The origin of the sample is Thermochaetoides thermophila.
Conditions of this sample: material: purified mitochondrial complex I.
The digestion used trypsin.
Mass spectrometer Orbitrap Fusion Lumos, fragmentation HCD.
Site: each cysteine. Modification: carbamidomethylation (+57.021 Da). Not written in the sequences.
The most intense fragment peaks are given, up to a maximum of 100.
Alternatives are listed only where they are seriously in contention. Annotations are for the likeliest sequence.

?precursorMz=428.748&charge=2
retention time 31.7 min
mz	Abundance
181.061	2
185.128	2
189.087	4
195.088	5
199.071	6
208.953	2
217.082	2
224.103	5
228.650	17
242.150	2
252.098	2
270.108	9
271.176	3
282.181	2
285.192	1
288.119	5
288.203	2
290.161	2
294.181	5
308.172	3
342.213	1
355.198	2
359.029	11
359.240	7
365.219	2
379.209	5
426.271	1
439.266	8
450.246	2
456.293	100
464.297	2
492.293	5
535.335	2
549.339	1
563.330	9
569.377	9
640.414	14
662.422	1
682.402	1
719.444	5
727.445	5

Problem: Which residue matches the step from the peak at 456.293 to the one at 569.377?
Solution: A gap of 113.084 fits leucine or isoleucine (L/I), residue mass 113.084.

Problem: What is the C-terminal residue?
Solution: Arginine, R.

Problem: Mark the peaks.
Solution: y2 288.203; y3 359.240; y4 456.293; y4++ 228.650; y5 569.377; y5++ 285.192; y6 640.414; y7 727.445; b2 217.082; b3 288.119; y2-NH3 271.176; y3-NH3 342.213; y4-NH3 439.266; b2-H2O 199.071; b3-H2O 270.108; a2 189.087; int. AL 185.128; int. ALP 282.181

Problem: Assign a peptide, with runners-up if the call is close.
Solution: {"ESALPAIR": "99%"}

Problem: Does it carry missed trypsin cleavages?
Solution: Missed sites: 0.